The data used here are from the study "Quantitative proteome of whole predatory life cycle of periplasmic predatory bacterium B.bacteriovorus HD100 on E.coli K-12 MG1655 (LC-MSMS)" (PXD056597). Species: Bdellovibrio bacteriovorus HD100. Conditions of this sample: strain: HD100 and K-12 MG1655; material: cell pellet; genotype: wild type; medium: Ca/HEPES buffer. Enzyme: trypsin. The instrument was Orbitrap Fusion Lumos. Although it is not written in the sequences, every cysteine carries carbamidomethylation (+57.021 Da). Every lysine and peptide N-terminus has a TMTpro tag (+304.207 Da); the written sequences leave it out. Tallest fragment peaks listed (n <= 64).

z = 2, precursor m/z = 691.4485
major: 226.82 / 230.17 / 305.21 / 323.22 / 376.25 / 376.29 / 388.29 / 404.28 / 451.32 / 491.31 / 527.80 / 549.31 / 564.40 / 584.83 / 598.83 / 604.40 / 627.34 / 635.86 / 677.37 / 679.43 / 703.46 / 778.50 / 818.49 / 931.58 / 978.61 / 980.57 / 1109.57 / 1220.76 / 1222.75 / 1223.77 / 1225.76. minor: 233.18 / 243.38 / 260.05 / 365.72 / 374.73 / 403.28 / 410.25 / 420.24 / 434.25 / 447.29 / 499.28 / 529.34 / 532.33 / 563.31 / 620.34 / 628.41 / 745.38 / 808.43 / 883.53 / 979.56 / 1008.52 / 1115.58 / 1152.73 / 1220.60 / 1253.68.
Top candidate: VSLVDLK
Reliability: 98%
Close rivals: none
Mods: only the fixed ones
Calculated monoisotopic mass: 1380.8837 Da
Bonds covered: 6 of 6
Source protein: Aconitate hydratase A (leuC, Q6MJJ3)
Position in protein: 698-704
Protein's organism: Bdellovibrio bacteriovorus
What each peak is: 305.21 whole tag, 376.29 a1, 404.28 b1, 451.32 y1, 491.31 b2, 564.40 y2, 604.40 b3, 679.43 y3, 703.46 b4, 778.50 y4, 818.49 b5, 931.58 b6, 978.61 y6